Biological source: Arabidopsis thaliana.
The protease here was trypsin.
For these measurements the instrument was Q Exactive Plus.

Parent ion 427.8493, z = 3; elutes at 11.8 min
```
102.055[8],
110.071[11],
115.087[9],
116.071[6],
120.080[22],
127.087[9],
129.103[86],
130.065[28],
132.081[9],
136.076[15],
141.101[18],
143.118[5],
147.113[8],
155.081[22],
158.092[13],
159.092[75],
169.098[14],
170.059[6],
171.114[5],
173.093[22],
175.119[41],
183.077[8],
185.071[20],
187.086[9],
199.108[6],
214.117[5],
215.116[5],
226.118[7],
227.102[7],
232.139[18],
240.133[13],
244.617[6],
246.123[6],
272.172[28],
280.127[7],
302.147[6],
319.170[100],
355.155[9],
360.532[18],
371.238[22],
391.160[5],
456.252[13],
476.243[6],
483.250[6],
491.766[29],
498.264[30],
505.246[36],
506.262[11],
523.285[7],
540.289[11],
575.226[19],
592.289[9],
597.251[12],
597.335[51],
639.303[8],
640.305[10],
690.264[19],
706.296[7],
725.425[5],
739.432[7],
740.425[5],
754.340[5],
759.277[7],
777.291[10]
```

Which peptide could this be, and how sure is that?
{"KEDSDDSWSGR": 0.99}

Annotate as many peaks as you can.
175.119 [y1]; 232.139 [y2]; 319.170 [y3]; 505.246 [y4]; 592.289 [y5]; 187.086 [b3++]; 575.226 [b5]; 690.264 [b6]; 777.291 [b7]; 158.092 [y1-NH3]; 215.116 [y2-NH3]; 302.147 [y3-NH3]; 244.617 [y4-NH3++]; 240.133 [b2-H2O]; 355.155 [b3-H2O]; 759.277 [b7-H2O]; 102.055 [imm E]; 159.092 [imm W]

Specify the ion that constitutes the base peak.
The peak at m/z 319.170 is assigned to y3, which represents the last 3 residues (SGR), charge 1+.

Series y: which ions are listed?
y1, y2, y3, y4 and y5.

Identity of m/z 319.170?
That's y3 at m/z 319.170, in other words the last 3 residues (SGR), charge 1+.